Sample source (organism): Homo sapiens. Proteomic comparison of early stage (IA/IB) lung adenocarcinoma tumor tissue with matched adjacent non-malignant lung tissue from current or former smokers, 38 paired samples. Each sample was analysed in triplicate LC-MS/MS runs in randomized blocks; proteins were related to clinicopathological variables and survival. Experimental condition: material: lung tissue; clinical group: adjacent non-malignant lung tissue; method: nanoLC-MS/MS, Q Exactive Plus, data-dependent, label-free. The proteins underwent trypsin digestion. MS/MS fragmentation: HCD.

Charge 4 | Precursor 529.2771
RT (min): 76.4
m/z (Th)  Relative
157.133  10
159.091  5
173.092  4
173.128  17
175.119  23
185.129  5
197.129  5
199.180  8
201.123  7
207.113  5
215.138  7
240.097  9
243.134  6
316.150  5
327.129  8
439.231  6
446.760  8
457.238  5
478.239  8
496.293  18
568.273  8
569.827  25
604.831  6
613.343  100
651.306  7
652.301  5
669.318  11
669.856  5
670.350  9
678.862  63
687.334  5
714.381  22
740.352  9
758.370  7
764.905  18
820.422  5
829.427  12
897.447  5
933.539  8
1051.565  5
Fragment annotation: 175.119 -> y1; 446.760 -> y7++; 496.293 -> y8++; 569.827 -> y9++; 613.343 -> y10++; 678.862 -> y11++; 714.381 -> y12++; 764.905 -> y13++; 829.427 -> y14++; 457.238 -> b4; 687.334 -> b6; 758.370 -> b7; 604.831 -> y10-NH3++; 669.856 -> y11-H2O++; 670.350 -> y11-NH3++; 820.422 -> y14-H2O++; 240.097 -> b2-NH3; 327.129 -> b3-NH3; 439.231 -> b4-H2O; 568.273 -> b5-H2O; 669.318 -> b6-H2O; 740.352 -> b7-H2O; 173.092 -> internal TA; 173.128 -> internal SL-CO; 201.123 -> internal SL; 215.138 -> internal LE-CO; 243.134 -> internal LE
Likeliest peptide: QQSLETAMSFVARNTFKR (confidence 0.90)
Modified residues: none
Calculated monoisotopic mass: 2113.0739 Da
Precursor error: +2.6 ppm
Matched intensity: 84%
Backbone bonds with an ion: 9 of 17
Protein match: Collagen alpha-3(VI) chain (COL6A3, P12111)
Position in protein: 2484-2501
Organism: Homo sapiens
Measured neutral mass: 2113.079 Da
Stretches of unproven order: Q1-L4, A12-K17